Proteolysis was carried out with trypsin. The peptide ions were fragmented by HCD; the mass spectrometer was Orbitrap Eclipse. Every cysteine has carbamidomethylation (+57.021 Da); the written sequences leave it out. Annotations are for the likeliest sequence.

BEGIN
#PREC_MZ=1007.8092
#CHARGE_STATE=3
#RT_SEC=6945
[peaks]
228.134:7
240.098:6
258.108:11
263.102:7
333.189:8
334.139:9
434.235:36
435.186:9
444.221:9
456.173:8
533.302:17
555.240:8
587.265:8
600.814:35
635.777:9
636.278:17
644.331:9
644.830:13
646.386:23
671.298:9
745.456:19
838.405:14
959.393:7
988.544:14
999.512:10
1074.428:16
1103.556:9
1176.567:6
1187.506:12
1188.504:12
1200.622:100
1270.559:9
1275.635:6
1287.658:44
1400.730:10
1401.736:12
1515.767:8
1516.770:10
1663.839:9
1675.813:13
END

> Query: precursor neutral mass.
From (m/z − 1.00728) × 3 we get 3020.406 Da.

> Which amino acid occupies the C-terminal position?
Arginine, symbol R.

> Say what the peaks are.
int EQ-18	240.098
int EQ	258.108
int FD	263.102
y3	333.189
int AFD	334.139
y4	434.235
int TAFD	435.186
int PDNE	456.173
y5	533.302
int PDNEV	555.240
b5	587.265
y11^2+	600.814
y12^2+	644.331
y12^2+ isotope	644.830
y6	646.386
y7	745.456
b8	959.393
y9	988.544
b9	1074.428
y10	1103.556
b10	1187.506
b10 isotope	1188.504
y11	1200.622
y12	1287.658
y13	1400.730
y13 isotope	1401.736
y14	1515.767
y14 isotope	1516.770

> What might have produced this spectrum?
  SLEQEDQEDITAFDLSPDNEVLVTASR: confident, 99%

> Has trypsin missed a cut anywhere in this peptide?
Zero.

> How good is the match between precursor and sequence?
Theory gives m/z 1007.8106; the error is then -1.3 ppm.